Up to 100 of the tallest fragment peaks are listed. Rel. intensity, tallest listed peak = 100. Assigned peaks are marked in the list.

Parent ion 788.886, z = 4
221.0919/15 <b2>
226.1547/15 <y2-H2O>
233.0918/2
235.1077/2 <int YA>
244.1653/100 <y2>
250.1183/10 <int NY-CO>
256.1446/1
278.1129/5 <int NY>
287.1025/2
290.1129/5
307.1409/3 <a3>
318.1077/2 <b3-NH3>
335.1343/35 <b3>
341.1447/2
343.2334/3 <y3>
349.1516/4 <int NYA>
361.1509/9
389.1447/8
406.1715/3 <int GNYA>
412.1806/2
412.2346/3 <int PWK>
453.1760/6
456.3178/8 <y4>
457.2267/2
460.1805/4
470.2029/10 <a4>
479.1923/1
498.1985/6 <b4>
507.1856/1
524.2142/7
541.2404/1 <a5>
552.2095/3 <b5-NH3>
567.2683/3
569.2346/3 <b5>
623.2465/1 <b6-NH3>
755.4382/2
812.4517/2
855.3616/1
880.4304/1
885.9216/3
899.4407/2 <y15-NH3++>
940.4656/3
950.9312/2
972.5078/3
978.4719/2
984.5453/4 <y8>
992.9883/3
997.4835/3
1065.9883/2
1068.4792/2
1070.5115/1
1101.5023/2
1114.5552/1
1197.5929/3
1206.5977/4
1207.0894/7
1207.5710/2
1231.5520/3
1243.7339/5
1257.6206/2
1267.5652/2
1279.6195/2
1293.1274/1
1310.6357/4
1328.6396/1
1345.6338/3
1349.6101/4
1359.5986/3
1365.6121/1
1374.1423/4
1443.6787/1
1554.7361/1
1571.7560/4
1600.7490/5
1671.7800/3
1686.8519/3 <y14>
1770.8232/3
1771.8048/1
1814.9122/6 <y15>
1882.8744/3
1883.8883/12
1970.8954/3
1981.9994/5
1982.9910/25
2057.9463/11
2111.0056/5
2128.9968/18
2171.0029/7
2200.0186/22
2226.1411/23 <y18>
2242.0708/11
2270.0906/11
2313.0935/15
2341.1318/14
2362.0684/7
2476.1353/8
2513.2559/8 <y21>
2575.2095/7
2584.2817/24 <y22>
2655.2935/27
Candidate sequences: {"YGNYAAGTEPWKQYGRPNDWNIDLVPK": "90%"}
PTMs: none
Molecular formula: C145H206N38O42
Explained intensity: 45%
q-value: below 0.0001
Protein: Rab GDP dissociation inhibitor (SMACR_01701, A0A8S9A132)
Residues: 59-85
Species: Sordaria macrospora
Stretches of unproven order: Y1-G2, G7-E9, P10-K12, Y14-D19, W20-D23, P26-K27

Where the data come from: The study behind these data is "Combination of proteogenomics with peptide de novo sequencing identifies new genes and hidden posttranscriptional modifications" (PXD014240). Species: Sordaria macrospora. The sample: strain: R19027 (wild type); genotype: wild type; genome: PRJNA391581; material: mycelium; time: 7 days; medium: BMM liquid medium; method: trypsin digestion, pH 8. Digested with trypsin.